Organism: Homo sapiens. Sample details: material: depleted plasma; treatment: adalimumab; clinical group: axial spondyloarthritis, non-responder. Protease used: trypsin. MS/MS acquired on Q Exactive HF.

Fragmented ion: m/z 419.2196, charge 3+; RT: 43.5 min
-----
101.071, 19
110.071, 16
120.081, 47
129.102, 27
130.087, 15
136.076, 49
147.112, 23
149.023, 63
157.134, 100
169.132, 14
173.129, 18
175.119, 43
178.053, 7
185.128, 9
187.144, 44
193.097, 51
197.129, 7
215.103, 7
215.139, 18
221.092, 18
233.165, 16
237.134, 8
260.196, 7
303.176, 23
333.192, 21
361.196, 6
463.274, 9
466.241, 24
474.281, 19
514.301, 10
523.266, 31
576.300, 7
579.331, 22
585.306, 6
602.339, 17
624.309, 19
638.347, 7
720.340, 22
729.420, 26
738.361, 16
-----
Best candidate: AIGYLNTGYQR
Conf.: almost certain
Next best: none
Chemical formula: C56H86N16O17 | Calculated monoisotopic mass: 1254.6357 Da | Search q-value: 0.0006 | Source protein: Alpha-2-macroglobulin (A2M, P01023) | Measured neutral mass: 1254.637 Da | Order not shown by the fragments: A1-I2, G3-L5
Identified fragments:
101.071,imm Q
136.076,imm Y
157.134,a2
175.119,y1
185.128,b2
303.176,y2
466.241,y3
523.266,y4
624.309,y5
720.340,y6-H2O
738.361,y6